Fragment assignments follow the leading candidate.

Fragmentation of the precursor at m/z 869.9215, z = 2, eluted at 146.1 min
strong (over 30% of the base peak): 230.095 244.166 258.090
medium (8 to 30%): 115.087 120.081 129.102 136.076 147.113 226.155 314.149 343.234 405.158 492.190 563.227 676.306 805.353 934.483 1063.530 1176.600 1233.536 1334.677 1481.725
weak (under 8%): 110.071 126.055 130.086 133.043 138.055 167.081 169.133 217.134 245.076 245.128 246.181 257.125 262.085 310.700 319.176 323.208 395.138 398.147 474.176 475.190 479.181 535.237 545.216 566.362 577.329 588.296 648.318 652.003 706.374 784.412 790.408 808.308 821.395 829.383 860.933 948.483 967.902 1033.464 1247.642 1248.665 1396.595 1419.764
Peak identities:
  147.11 y1 +K
  244.17 y2 +P
  343.23 y3 +V
  577.33 y5 +AY
  706.37 y6 +E
  821.40 y7 +D
  934.48 y8 +L
  1063.53 y9 +E
  1176.60 y10 +L
  1247.64 y11 +A
  1334.68 y12 +S
  1481.73 y13 +F
  258.09 b2 +PC[+57.0215]
  405.16 b3 +F
  492.19 b4 +S
  563.23 b5 +A
  676.31 b6 +L
  805.35 b7 +E
  1033.46 b9 +LD
  1233.54 b11 +EA
  1396.60 b12 +Y
  129.10 y1-H2O
  130.09 y1-NH3
  226.16 y2-H2O
  474.18 b4-H2O
  545.22 b5-H2O
  230.10 a2
  648.32 a6
  245.08 internal DE
  395.14 internal C[+57.0215]FS
  120.08 F immonium
  133.04 C(cam) immonium
  136.08 Y immonium
Interpretation: PC[+57.0215]FSALELDEAYVPK
Probability correct: 99%
Theoretical neutral mass: 1737.8284 Da
Bonds covered: 13 of 14
Neutral mass: 1737.828 Da

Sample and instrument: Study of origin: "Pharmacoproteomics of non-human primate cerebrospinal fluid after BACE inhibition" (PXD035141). Sample species: Macaca mulatta. Conditions of this sample: material: cerebrospinal fluid. Proteolytic enzyme: trypsin. The peptide ions were fragmented by HCD; the mass spectrometer was Q Exactive.